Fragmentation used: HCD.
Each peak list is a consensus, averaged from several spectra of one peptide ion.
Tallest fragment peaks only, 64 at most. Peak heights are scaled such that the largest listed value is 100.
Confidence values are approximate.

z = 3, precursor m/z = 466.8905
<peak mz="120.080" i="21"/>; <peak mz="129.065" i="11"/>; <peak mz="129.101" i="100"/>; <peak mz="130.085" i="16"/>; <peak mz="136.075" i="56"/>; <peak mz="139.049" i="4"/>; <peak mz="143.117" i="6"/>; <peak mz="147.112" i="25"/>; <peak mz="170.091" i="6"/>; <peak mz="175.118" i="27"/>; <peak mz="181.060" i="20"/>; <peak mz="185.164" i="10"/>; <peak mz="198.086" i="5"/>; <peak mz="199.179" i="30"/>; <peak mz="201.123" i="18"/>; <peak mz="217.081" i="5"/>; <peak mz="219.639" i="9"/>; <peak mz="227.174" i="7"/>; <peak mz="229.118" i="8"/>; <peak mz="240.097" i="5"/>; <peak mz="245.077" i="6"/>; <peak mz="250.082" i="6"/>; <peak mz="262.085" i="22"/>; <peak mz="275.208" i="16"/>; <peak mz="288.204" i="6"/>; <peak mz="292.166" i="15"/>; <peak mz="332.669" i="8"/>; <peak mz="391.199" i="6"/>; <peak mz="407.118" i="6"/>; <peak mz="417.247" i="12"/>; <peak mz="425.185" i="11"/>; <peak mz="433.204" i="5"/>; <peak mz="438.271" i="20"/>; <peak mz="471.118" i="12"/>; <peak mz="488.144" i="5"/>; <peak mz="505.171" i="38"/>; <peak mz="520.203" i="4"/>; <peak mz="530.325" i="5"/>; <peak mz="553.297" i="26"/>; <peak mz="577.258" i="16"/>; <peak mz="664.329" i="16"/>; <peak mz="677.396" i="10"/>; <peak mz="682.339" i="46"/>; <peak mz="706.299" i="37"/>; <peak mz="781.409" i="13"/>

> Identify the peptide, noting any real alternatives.
NM[+15.9949]QDLVEDYKK
Est. probability: 0.99
Other possibilities: -

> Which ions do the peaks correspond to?
- y1-18, 129.101
- y1-17, 130.085
- imm. Y, 136.075
- y1, 147.112
- b2-64, 198.086
- int. DL-28, 201.123
- int. ED-28, 217.081
- y3^2, 219.639
- int. DL, 229.118
- int. ED, 245.077
- b2, 262.085
- y2, 275.208
- int. YK, 292.166
- y5-18^2, 332.669
- y3, 438.271
- b4-17, 488.144
- b4, 505.171
- y4, 553.297
- y5-18, 664.329
- y5, 682.339
- y6, 781.409

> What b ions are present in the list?
b2 and b4.

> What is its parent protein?
Keratin, type II cytoskeletal 72 (KRT72, Q14CN4), residues 203 to 213 (other genes whose proteins hold it: 1).

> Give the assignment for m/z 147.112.
The ion at m/z 147.112 is y1, corresponding to the last residue (K), charge 1+.

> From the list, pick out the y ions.
y1, y2, y3, y4, y5 and y6.